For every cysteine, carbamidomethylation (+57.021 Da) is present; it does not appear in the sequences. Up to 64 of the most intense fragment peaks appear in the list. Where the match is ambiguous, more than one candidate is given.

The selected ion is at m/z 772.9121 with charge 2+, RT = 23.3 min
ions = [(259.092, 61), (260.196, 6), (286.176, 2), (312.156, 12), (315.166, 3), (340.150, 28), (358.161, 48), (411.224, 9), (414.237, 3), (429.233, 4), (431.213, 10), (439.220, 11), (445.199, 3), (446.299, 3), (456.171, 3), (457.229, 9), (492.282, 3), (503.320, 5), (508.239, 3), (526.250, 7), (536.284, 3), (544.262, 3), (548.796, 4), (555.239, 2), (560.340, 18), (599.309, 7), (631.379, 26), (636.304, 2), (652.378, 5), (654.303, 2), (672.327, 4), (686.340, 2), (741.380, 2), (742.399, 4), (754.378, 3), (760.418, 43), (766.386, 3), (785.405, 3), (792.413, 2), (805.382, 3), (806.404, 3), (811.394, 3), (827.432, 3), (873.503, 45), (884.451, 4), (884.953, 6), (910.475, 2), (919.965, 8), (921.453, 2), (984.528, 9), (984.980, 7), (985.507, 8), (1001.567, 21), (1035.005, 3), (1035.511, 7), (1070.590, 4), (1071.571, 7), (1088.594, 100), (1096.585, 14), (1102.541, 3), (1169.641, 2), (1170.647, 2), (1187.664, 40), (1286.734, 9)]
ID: EEVVSQLEAGGSVLK
Assignment confidence: confident, 99%
Other possibilities: none
PTMs: none
Chemical formula: C66H113N17O25
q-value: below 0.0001
Residues the ladder does not order: S12-V13, L14-K15
Peak labels:
y11 1088.59
b2 259.09
b3 358.16
y9 873.50
y8 760.42
y12 1187.66
b3-H2O 340.15
y7 631.38
y10 1001.57
y6 560.34
b4-H2O 439.22
y13 1286.73
b4 457.23
y10-NH3 984.53
b5-H2O 526.25
y11-NH3 1071.57
y2 260.20
y5 503.32
y11-H2O 1070.59
a4 429.23
b6 672.33
b5 544.26
y11-NH3++ 536.28
b7 785.41
y10-H2O++ 492.28
y4 446.30
int(VVSQ) 414.24
int(VSQ) 315.17
int(VVS) 286.18
y12-NH3 1170.65
b6-H2O 654.30

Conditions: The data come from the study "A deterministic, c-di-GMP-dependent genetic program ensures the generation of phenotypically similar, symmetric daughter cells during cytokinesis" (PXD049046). Organism of origin: Myxococcus xanthus. Experimental condition: material: cells; treatment: biotin 100 µM and cephalexin 35 µg/ml; time: 4 h; medium: 1% CTT liquid medium; extract: streptavidin enrichment of biotinylated proteins, on-bead tryptic digest. Proteins were subjected to digestion with trypsin. Instrument = Orbitrap Exploris 480; fragmentation = HCD.